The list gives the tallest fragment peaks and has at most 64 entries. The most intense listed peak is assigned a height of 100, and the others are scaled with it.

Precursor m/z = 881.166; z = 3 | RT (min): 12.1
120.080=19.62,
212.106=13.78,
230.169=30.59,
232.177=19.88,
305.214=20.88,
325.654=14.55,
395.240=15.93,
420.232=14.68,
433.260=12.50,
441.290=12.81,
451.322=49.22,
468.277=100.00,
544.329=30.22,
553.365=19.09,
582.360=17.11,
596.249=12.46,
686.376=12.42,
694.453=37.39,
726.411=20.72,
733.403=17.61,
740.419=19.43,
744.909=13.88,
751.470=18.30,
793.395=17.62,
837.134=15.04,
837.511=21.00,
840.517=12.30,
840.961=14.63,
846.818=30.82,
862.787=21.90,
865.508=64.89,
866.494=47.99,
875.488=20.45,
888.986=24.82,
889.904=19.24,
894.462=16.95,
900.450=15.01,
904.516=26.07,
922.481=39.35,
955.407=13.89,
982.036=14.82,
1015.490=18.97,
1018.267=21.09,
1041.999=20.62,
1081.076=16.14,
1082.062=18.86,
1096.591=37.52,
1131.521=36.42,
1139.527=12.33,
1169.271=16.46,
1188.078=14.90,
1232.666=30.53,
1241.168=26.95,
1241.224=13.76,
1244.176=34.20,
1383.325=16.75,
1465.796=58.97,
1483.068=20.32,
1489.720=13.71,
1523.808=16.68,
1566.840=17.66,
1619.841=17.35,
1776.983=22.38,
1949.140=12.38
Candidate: (tmtpro)-YILGNPLTPGVTQGPQIDK(tmtpro) + a sodium ion in place of a proton (+21.982 Da) (site open) (uncertain, 40%)
Observed mass: 2640.476 Da
Identified fragments: b(1) (468.277), b(5) (865.508), y(11) (1465.796), y(1) (451.322), b(3) (694.453), y(14)^2+ (888.986), y(14) (1776.983), a(5) (837.511), cleaved tag (305.214), precursor-NH3^3+ (875.488), a(2) (553.365), b(4) (751.470), y(12) (1566.840), y(11)^2+ (733.403)

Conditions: The sample material stems from Homo sapiens. Conditions of this sample: run type: fraction series; material: spinal cord tissue; extract: high-pH reversed-phase peptide fraction; fraction: 24. Digestion was done with trypsin. Instrument = Orbitrap Astral; fragmentation = HCD.